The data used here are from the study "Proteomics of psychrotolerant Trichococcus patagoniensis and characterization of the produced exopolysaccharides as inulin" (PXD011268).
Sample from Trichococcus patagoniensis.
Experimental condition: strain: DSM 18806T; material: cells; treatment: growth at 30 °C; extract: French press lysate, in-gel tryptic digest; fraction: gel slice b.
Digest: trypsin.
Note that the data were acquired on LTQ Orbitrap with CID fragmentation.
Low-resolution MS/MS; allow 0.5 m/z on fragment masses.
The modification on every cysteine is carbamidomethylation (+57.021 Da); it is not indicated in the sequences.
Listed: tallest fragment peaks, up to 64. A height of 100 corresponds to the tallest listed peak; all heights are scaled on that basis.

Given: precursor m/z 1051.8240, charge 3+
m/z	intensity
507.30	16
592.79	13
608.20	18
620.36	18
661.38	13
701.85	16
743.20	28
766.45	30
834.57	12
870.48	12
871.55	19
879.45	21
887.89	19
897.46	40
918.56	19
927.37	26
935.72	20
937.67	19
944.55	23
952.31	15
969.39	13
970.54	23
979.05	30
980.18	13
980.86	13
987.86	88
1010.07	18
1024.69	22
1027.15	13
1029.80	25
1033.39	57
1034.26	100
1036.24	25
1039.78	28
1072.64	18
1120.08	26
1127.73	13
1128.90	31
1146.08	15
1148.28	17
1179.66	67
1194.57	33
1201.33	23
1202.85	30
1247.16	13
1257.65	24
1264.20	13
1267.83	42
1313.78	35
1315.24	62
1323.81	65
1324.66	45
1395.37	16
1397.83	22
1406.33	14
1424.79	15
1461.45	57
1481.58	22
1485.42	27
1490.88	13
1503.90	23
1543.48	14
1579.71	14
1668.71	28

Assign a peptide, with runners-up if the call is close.
AMAAGGHAVMLGSM(+15.99)LAGTDESPGEFEIFQGR (prob. 98%)

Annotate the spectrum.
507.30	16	y4
592.79	13	unknown
608.20	18	unknown
620.36	18	y5
661.38	13	unknown
701.85	16	unknown
743.20	28	unknown
766.45	30	b9
834.57	12	unknown
870.48	12	y16^2
871.55	19	unknown
879.45	21	b10-18 or y7-17
887.89	19	unknown
897.46	40	b10
918.56	19	unknown
927.37	26	y17^2
935.72	20	unknown
937.67	19	unknown
944.55	23	b20^2
952.31	15	unknown
969.39	13	unknown
970.54	23	unknown
979.05	30	b21-18^2
980.18	13	unknown
980.86	13	unknown
987.86	88	b21^2
1010.07	18	unknown
1024.69	22	unknown
1027.15	13	unknown
1029.80	25	unknown
1033.39	57	unknown
1034.26	100	unknown
1036.24	25	unknown
1039.78	28	unknown
1072.64	18	y20^2
1120.08	26	unknown
1127.73	13	unknown
1128.90	31	y21^2
1146.08	15	unknown
1148.28	17	unknown
1179.66	67	y10
1194.57	33	y22^2
1201.33	23	unknown
1202.85	30	b25^2
1247.16	13	unknown
1257.65	24	unknown
1264.20	13	unknown
1267.83	42	b26^2
1313.78	35	unknown
1315.24	62	b27-18^2
1323.81	65	unknown
1324.66	45	unknown
1395.37	16	unknown
1397.83	22	b28^2
1406.33	14	unknown
1424.79	15	unknown
1461.45	57	b29^2
1481.58	22	unknown
1485.42	27	unknown
1490.88	13	unknown
1503.90	23	unknown
1543.48	14	unknown
1579.71	14	unknown
1668.71	28	y15

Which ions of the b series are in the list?
b9, b10, b20, b21, b25, b26, b28 and b29.